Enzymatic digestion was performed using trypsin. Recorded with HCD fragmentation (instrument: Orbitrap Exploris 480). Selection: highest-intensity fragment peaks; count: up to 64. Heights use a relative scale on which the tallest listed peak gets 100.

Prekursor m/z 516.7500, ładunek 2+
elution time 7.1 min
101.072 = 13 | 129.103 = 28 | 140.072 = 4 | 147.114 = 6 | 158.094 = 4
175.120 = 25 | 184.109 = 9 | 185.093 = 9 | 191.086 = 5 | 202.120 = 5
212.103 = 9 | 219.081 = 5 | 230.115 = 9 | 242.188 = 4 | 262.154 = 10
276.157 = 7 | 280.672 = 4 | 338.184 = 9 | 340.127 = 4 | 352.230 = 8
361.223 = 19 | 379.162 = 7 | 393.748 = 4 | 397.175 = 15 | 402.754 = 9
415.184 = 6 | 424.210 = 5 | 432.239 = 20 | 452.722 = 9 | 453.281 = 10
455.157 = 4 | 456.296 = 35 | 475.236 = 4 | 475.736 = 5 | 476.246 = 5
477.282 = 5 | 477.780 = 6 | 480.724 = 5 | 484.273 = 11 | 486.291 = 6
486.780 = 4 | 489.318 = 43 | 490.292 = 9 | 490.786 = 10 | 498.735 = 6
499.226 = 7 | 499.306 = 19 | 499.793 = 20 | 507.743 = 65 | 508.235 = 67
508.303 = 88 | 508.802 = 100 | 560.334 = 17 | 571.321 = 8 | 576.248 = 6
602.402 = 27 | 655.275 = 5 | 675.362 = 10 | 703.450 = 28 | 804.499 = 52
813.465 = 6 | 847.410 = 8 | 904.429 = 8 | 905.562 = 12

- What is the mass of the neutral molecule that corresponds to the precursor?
  First m/z − 1.00728, then × 2: 1031.485 Da.

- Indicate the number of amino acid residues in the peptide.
  9 residues in total.

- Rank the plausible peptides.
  {"QGGDDKAWR": "very high"}

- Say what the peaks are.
  508.24 precursor-NH3++
507.74 precursor-H2O++
175.12 y1
432.24 y3
560.33 y4
101.07 a1
675.36 y5
338.18 y5++
452.72 y8++
847.41 y7
904.43 y8
655.28 b7-NH3
424.21 y7++
455.16 b5-H2O
280.67 y4++
340.13 b4-H2O
158.09 a2
Looks chimeric with: QTTTLKVSR (2+), giving b2 230.12, y2 262.15, y3 361.22, y4 489.32, y5 602.40, y6 703.45, y7 804.50